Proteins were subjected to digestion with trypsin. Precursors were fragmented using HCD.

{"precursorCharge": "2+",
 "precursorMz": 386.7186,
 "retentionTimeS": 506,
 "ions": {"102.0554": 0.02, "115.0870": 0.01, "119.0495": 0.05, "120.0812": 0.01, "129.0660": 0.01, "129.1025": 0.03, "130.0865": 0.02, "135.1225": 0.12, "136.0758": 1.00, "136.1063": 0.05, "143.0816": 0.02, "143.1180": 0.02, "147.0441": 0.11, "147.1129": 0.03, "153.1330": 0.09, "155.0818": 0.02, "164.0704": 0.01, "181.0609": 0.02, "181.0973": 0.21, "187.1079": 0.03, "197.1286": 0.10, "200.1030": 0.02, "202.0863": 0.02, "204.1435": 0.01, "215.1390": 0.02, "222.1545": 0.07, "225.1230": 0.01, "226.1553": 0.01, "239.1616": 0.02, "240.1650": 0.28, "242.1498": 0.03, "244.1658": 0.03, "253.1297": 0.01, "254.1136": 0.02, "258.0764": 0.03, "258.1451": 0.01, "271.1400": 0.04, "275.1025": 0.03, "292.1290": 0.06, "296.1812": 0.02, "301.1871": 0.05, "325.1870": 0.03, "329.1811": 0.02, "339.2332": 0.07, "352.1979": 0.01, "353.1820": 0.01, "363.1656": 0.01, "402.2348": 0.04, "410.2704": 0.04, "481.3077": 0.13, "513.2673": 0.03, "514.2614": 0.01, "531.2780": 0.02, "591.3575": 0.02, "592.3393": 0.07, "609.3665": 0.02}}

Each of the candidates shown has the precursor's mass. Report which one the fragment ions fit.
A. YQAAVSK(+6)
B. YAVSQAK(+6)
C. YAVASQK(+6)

Chosen: A (YQAAVSK(+6)). b and y ions matched: 8 for A, 2 for B and 2 for C.

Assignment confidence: 0.99
Fragment annotation:
m/z 153.13: y1 +K(+6)
m/z 240.17: y2 +S
m/z 339.23: y3 +V
m/z 410.27: y4 +A
m/z 481.31: y5 +A
m/z 609.37: y6 +Q
m/z 292.13: b2 +YQ
m/z 363.17: b3 +A
m/z 135.12: y1-H2O
m/z 136.11: y1-NH3
m/z 222.15: y2-H2O
m/z 197.13: y4-NH3++
m/z 591.36: y6-H2O
m/z 592.34: y6-NH3
m/z 296.18: y6-H2O++
m/z 275.10: b2-NH3
m/z 115.09: AA-CO internal
m/z 143.08: AA internal
m/z 187.11: VS internal
m/z 200.10: QA internal
m/z 242.15: AAV internal
m/z 258.15: AVS internal
m/z 271.14: QAA internal
m/z 329.18: AAVS internal
m/z 136.08: imm Y